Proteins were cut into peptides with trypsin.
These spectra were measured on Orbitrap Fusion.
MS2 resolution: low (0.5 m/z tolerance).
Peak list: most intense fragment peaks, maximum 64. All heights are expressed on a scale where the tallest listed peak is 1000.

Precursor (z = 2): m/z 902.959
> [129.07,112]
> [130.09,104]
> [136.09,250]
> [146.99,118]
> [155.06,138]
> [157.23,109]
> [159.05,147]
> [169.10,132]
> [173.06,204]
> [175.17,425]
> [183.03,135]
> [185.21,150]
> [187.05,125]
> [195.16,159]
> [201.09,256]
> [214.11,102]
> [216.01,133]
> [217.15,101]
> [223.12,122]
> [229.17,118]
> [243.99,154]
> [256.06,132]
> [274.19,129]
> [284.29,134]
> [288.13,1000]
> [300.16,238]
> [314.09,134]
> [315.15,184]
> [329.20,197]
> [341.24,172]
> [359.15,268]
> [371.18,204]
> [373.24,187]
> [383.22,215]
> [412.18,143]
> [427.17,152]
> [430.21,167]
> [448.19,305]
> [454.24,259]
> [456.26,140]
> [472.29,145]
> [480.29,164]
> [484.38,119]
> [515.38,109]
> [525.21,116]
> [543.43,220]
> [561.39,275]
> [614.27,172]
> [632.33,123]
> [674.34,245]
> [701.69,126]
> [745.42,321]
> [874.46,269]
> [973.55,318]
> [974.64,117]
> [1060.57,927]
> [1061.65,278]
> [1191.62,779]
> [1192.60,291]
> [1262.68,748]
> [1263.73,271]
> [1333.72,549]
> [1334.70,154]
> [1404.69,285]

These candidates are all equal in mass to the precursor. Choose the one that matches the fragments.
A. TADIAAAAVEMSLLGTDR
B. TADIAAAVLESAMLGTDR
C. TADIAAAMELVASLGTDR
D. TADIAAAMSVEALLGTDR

D, which is TADIAAAMSVEALLGTDR. The b and y ions that match come to 13 for A, 12 for B, 15 for C and 17 for D.

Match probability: 0.99
Fragment ions:
b2-H2O 155.06
b2 173.06
y1 175.17
b3 288.13
a4 or y3-H2O 373.24
b4-H2O 383.22
y4-H2O 430.21
y4 448.19
b5-H2O 454.24
b5 472.29
a6 515.38
b6-H2O 525.21
b6 543.43
y5 561.39
b7 614.27
y6 674.34
y7 745.42
y8 874.46
y9 973.55
y9 M+1 974.64
y10 1060.57
y10 M+1 1061.65
y11 1191.62
y11 M+1 1192.60
y12 1262.68
y12 M+1 1263.73
y13 1333.72
y13 M+1 1334.70
y14 1404.69